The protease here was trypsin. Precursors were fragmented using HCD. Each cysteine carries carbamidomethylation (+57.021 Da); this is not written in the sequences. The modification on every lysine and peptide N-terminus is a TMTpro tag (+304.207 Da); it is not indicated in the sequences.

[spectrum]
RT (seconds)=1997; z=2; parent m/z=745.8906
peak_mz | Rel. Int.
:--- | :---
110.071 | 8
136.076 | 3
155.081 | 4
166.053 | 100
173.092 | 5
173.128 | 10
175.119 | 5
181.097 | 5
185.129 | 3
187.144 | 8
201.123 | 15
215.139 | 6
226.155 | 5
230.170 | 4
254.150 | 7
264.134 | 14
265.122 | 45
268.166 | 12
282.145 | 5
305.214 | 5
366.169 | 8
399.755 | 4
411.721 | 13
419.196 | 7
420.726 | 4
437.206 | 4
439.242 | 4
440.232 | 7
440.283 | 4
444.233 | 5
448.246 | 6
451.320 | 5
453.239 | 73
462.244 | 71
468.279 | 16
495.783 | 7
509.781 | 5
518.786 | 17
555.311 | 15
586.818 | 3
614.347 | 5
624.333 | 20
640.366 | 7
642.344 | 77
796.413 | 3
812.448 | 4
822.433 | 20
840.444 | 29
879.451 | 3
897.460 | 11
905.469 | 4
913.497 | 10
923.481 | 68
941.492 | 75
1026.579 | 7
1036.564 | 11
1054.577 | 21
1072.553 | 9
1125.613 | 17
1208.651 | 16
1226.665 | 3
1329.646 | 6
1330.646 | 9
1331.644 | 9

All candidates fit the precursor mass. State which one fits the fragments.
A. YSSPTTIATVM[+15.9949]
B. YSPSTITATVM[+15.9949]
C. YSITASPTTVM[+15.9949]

Answer: A
Ion types: b and y; matched: 12 for A, 10 for B and 7 for C.

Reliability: very strong, 99%
Labelled peaks:
- y1 +M[+15.9949], 166.053
- y2 +V, 265.122
- y3 +T, 366.169
- y4 +A, 437.206
- b1 +Y, 468.279
- b2 +S, 555.311
- b3 +S, 642.344
- b5 +PT, 840.444
- b6 +T, 941.492
- b7 +I, 1054.577
- b8 +A, 1125.613
- b9 +T, 1226.665
- y2-CH4SO, 201.123
- y4-H2O, 419.196
- b3-H2O, 624.333
- b5-H2O, 822.433
- b6-H2O, 923.481
- b7-H2O, 1036.564
- b9-H2O, 1208.651
- a1, 440.283
- a3, 614.347
- a5, 812.448
- a6, 913.497
- a7, 1026.579
- internal-AT-H2O, 155.081
- internal-AT, 173.092
- internal-IA, 185.129
- internal-TI-CO, 187.144
- internal-TI, 215.139
- immonium Y, 136.076
- cleaved tag, 305.214